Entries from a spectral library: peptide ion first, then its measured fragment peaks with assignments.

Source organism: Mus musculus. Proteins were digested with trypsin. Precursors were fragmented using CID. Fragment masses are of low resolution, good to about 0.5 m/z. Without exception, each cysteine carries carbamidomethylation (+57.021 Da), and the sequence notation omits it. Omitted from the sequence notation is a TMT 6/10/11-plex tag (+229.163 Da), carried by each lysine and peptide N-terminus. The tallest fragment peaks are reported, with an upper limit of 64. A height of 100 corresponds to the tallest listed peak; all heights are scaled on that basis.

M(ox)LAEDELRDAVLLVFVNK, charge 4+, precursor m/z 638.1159
[219.2 2]
[230.4 3]
[295.2 4]
[360.3 3]
[368.7 7] [y(4)++]
[376.2 15] [y(1)]
[377.2 3]
[472.2 2]
[473.3 7]
[474.4 2]
[482.2 2]
[489.2 3]
[490.2 44] [b(2) or y(2)]
[491.1 7]
[523.4 5]
[529.1 2]
[534.7 3]
[540.7 3]
[544.2 2]
[549.1 2]
[559.2 2]
[564.7 6]
[566.5 3]
[572.3 27] [y(3)-NH3]
[573.2 3] [y(3)-NH3 M+1]
[579.4 2]
[581.5 6]
[587.6 3]
[588.4 4]
[589.3 18] [y(3)]
[590.3 3] [y(3) M+1]
[593.7 3]
[602.3 7]
[603.7 3]
[605.4 75]
[608.2 3]
[610.0 5]
[613.3 2]
[615.8 3]
[617.0 3]
[617.8 5]
[620.3 13]
[621.5 5]
[623.2 5]
[624.2 3]
[628.1 3]
[629.2 25]
[632.2 2]
[654.4 61]
[661.0 2]
[687.5 100] [y(16)+++]
[719.3 4]
[721.5 2]
[725.4 3]
[736.4 12] [y(4)]
[744.7 4]
[773.6 4]
[793.1 2]
[801.4 11] [b(12)++]
[802.5 2]
[857.9 33] [b(13)++]
[907.6 50] [b(14)++]
[980.7 10]
[981.4 11] [b(15)++]
Confidence: 99%

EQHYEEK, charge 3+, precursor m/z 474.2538
[175.1 1]
[215.2 2]
[230.2 2]
[232.2 18]
[233.1 8]
[265.1 1]
[272.2 1]
[293.1 3]
[298.9 6]
[312.7 11] [b(3)++]
[320.8 5]
[321.4 1]
[338.4 5]
[347.2 4]
[348.2 3]
[350.3 2]
[358.2 2]
[359.2 5]
[376.2 5] [y(1)]
[377.2 2]
[380.2 4]
[384.8 4]
[394.5 14] [b(4)++]
[399.4 3]
[429.9 3]
[433.5 2]
[435.4 2]
[439.1 100]
[441.4 29]
[449.6 2]
[451.8 2]
[452.8 13]
[456.4 2]
[457.6 3]
[458.7 14] [b(5)++ or y(5)-H2O++]
[459.4 7]
[465.7 17]
[468.3 14]
[487.2 5]
[505.3 11] [y(2)]
[506.2 2] [y(2) M+1]
[523.3 8]
[531.9 3] [y(6)++]
[541.2 2]
[547.1 2]
[575.1 2]
[575.8 2]
[600.2 3]
[601.3 6]
[616.2 1]
[619.3 1]
[624.2 12] [b(3)]
[625.1 3] [b(3) M+1]
[632.2 2]
[633.0 2]
[634.3 14] [y(3)]
[635.3 2] [y(3) M+1]
[640.4 2]
[675.3 2]
[715.2 8]
[716.2 34]
[717.3 3]
[793.3 1]
[797.3 4] [y(4)]
Confidence: 98%

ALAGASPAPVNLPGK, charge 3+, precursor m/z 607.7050
[265.8 6]
[376.3 4]
[399.1 2] [b(7)++]
[434.5 2] [b(8)++]
[461.0 3]
[473.2 4]
[477.3 14] [y(7)++]
[498.3 2]
[529.3 2]
[530.2 53] [y(3)]
[531.2 3] [y(3) M+1]
[532.7 5]
[540.9 2]
[541.9 54] [b(4)]
[542.7 2] [b(4) M+1]
[544.9 2]
[550.9 16]
[553.5 2]
[561.0 3]
[561.6 3]
[572.6 4]
[580.8 4]
[581.6 4]
[583.5 2]
[584.9 2]
[586.5 2]
[587.3 3]
[589.8 17] [b(11)++]
[590.9 6]
[593.1 5]
[594.0 5]
[595.1 2]
[595.9 2]
[596.5 2]
[597.3 2]
[598.2 2]
[598.9 9]
[600.1 3]
[601.5 5]
[602.2 2]
[613.0 2]
[623.8 4]
[624.5 3]
[637.7 5]
[646.3 100] [b(12)++]
[652.1 2]
[666.7 2]
[691.0 2]
[691.8 3]
[693.4 2]
[694.8 3]
[700.1 4] [b(6)]
[718.6 2]
[723.2 2] [b(14)++]
[737.4 2]
[757.2 2]
[792.8 3]
[807.4 4]
[808.5 3]
[816.2 5]
[868.2 5] [b(8)]
[958.2 2]
[1100.4 2]
[1101.4 5]
Confidence: 99%

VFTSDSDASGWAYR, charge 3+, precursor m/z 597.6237
[338.2 22] [y(2)]
[339.1 5]
[376.2 7]
[377.1 4]
[390.4 15]
[405.7 6]
[409.2 24] [y(3)]
[433.9 7]
[473.3 5]
[482.8 5]
[491.4 16] [b(7)++]
[506.6 5] [y(9)++]
[518.1 5]
[520.4 7]
[527.0 50] [b(8)++]
[541.2 7]
[545.3 6]
[552.4 37]
[553.9 5]
[556.5 8]
[559.0 7]
[561.2 10] [b(9)-H2O++]
[562.1 15]
[562.9 12]
[566.1 5]
[569.0 5]
[570.4 65] [b(9)++]
[571.7 23]
[572.9 6]
[576.9 64]
[579.2 5]
[580.3 15]
[582.9 11]
[584.6 30]
[585.7 27]
[586.5 9]
[588.8 18]
[589.9 37] [b(10)-H2O++]
[591.7 100] [prec-H2O+++]
[593.1 5]
[595.1 8] [y(4)]
[636.0 5]
[652.1 35] [y(5)]
[653.0 16] [y(5) M+1]
[665.0 5]
[675.6 5]
[682.6 5]
[683.4 5]
[691.7 19] [b(11)++]
[692.3 12]
[708.7 7]
[721.2 10] [y(6)-H2O]
[723.9 11]
[725.5 5]
[727.5 55] [b(12)++]
[739.1 18] [y(6)]
[740.1 12]
[780.3 11]
[799.6 7]
[800.5 5]
[808.7 8] [b(13)++]
[809.3 8]
[810.3 5]
[818.5 5]
Confidence: 99%

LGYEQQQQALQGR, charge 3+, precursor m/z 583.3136
[230.3 6]
[232.2 16] [y(2)]
[233.2 4]
[334.5 5]
[343.3 6] [b(1)]
[360.2 11] [y(3)]
[376.3 5]
[457.2 6]
[458.3 6]
[464.7 5]
[473.3 12] [y(4)]
[474.8 10] [b(6)++]
[482.3 4]
[492.9 4]
[527.0 5]
[530.1 6]
[531.2 4]
[538.9 15] [b(7)++]
[544.2 14] [y(5)]
[548.2 11]
[550.5 4]
[555.8 6]
[556.9 100]
[562.2 13]
[563.4 6]
[565.7 8]
[568.7 6]
[571.7 16]
[574.5 24]
[577.3 21] [prec-H2O+++]
[594.2 4]
[603.0 17] [b(8)++]
[607.3 6]
[611.1 7]
[621.2 6]
[629.5 6]
[638.3 44] [b(9)++]
[646.7 5]
[650.4 5]
[672.2 9] [y(6)]
[678.9 6]
[683.8 6]
[686.5 7]
[689.1 4]
[692.3 6] [b(4)]
[694.8 26]
[707.4 13]
[708.2 12]
[709.3 9]
[712.8 7]
[736.4 4]
[759.0 11] [b(11)++]
[761.9 5]
[787.4 4] [b(12)++]
[795.3 5]
[800.2 6]
[820.2 5]
[822.2 6]
[823.3 10]
[933.2 8]
[934.4 19]
[1007.3 5]
[1008.3 7]
[1010.3 4]
Confidence: 99%

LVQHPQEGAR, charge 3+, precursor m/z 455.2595
[175.1 4]
[226.1 4]
[230.2 3]
[279.6 12]
[303.1 4]
[320.7 8]
[324.6 3]
[328.6 4]
[329.3 100] [y(6)++]
[340.0 6]
[342.4 8]
[354.2 20] [b(4)++]
[354.9 4]
[386.2 3]
[387.1 3]
[388.5 5]
[390.1 3]
[397.8 9] [y(7)++]
[409.6 7]
[414.1 8]
[420.1 20]
[422.2 35]
[423.2 65]
[423.9 5]
[429.0 17]
[432.2 12]
[433.2 4]
[434.1 12]
[435.3 3]
[437.3 6]
[438.2 7]
[439.1 10]
[440.1 3]
[442.1 6] [b(2)]
[443.2 5]
[444.0 8]
[445.9 8]
[446.6 11]
[448.2 4]
[449.4 35] [prec-H2O+++]
[450.6 17]
[459.2 5]
[463.2 4]
[466.7 3]
[491.1 3]
[531.2 6]
[546.2 8]
[560.0 9] [y(5)]
[569.5 3]
[570.2 32] [b(3)]
[571.3 7] [b(3) M+1]
[582.0 8]
[594.8 3]
[595.6 8]
[603.4 6]
[604.4 6]
[605.4 3]
[657.1 40] [y(6)]
[658.2 9] [y(6) M+1]
[679.2 4]
[681.2 8]
[682.1 3]
[707.2 36] [b(4)]
[708.3 8] [b(4) M+1]
Confidence: 99%